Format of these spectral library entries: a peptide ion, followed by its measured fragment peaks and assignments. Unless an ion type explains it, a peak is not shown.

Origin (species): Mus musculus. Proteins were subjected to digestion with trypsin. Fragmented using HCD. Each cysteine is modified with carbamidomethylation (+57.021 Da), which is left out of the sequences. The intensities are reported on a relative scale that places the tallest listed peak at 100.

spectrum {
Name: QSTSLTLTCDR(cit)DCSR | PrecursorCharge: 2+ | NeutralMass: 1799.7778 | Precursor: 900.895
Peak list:
422.1818 Th / 100 [y3]; 1070.4001 Th / 90 [y8]; 1053.3751 Th / 85 [y8-NH3]; 175.1193 Th / 83 [y1]; 537.2081 Th / 82 [y4]; 1284.5327 Th / 82 [y10]; 216.0980 Th / 78 [b2]; 1183.4865 Th / 66 [y9]; 891.8978 Th / 62 [precursor-H2O++]; 1267.5079 Th / 54 [y10-NH3];
969.3553 Th / 51 [y7]; 101.0715 Th / 50 [a1]; 386.1667 Th / 45 [b4-H2O]; 198.0878 Th / 44 [b2-H2O]; 299.1351 Th / 42 [b3-H2O]; 694.2942 Th / 41 [y5]; 387.1506 Th / 38 [b4-NH3]; 601.2841 Th / 38 [b6-NH3]; 952.3250 Th / 38 [y7-NH3]; 188.1034 Th / 36 [a2];
1166.4579 Th / 34 [y9-NH3]
}
Chance of being right: 90%

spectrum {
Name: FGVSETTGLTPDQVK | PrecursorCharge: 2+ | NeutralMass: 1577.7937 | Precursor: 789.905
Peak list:
586.3194 Th / 100 [y5]; 205.0972 Th / 44 [b2]; 857.4732 Th / 42 [y8]; 687.3675 Th / 42 [y6]; 1059.5663 Th / 37 [y10]; 958.5198 Th / 35 [y9]; 120.0810 Th / 30 [imm. F]; 1275.6420 Th / 27 [y12]; 341.1451 Th / 23 [int PDQ]; 304.1656 Th / 15 [b3];
129.1023 Th / 14 [y1-H2O]; 217.0818 Th / 14 [int SE]; 440.2144 Th / 13 [int PDQV]; 374.2392 Th / 13 [y3]; 1188.6106 Th / 12 [y11]; 800.4493 Th / 11 [y7]; 357.2128 Th / 10 [y3-NH3]; 244.1289 Th / 9 [int GVS]; 318.1285 Th / 9 [int SET]; 147.1127 Th / 9 [y1];
187.1072 Th / 8 [int VS]; 300.1183 Th / 7 [int SET-H2O]; 373.1892 Th / 7 [b4-H2O]; 130.0865 Th / 7 [y1-NH3]; 177.1023 Th / 7 [a2]; 226.1186 Th / 7 [int GVS-H2O]; 246.1809 Th / 7 [y2]; 213.0867 Th / 6 [int PD]; 391.1982 Th / 6 [b4]; 199.0713 Th / 6 [int SE-H2O];
356.2293 Th / 5 [y3-H2O]; 1257.6292 Th / 5 [y12-H2O]
}
Chance of being right: 99%

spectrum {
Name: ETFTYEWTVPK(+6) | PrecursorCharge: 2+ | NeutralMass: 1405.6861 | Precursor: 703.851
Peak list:
250.1857 Th / 100 [y2]; 120.0811 Th / 96 [imm. F]; 213.0871 Th / 25 [b2-H2O]; 221.1285 Th / 22 [int TF-CO]; 136.0758 Th / 22 [imm. Y]; 765.4240 Th / 19 [y6]; 232.1751 Th / 17 [y2-H2O]; 135.1225 Th / 17 [y1-H2O]; 928.4872 Th / 16 [y7]; 636.3820 Th / 16 [y5];
203.1026 Th / 15 [a2]; 153.1330 Th / 15 [y1]; 249.1234 Th / 15 [int TF]; 231.0976 Th / 14 [b2]; 461.2036 Th / 14 [b4-H2O]; 349.2543 Th / 12 [y3]; 1029.5360 Th / 12 [y8]; 293.1131 Th / 12 [int YE]; 159.0917 Th / 10 [imm. W]; 231.1129 Th / 10 [int TF-H2O];
360.1555 Th / 9 [b3-H2O]; 265.1185 Th / 9 [int TY]; 102.0554 Th / 9 [a1]; 237.1232 Th / 8 [int TY-CO]; 394.1600 Th / 8 [int TYE]; 450.3011 Th / 7 [y4]
}
Chance of being right: 99%